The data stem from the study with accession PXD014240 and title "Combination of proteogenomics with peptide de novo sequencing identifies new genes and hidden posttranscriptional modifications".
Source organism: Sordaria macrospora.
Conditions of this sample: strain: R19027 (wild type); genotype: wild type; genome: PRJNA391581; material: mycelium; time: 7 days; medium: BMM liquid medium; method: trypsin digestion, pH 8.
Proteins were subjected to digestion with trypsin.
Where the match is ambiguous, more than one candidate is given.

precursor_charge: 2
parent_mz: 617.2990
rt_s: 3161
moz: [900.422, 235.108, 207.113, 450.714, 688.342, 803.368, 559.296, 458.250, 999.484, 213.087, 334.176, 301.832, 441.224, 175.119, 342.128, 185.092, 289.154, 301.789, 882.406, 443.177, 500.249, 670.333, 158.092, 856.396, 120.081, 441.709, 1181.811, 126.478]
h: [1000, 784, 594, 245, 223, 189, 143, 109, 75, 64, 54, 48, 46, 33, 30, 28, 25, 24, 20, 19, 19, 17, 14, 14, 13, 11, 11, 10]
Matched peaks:
175.119 y1 +R
458.250 y3 +PW
559.296 y4 +T
688.342 y5 +E
803.368 y6 +D
900.422 y7 +P
450.714 y7++
999.484 y8 +V
500.249 y8++
235.108 b2 +SF
334.176 b3 +V
158.092 y1-NH3
441.224 y3-NH3
670.333 y5-H2O
882.406 y7-H2O
441.709 y7-H2O++
207.113 a2
185.092 internal PD-CO
213.087 internal PD
342.128 internal PDE
443.177 internal PDET
120.081 Imm-F
Candidate sequences: {"SFVPDETPWR": 0.99}
Mods: none | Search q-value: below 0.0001 | From protein: Haloacid dehalogenase (SMACR_03106, A0A8S8ZY02) | Organism: Sordaria macrospora | Stretches of unproven order: S1-F2, P8-W9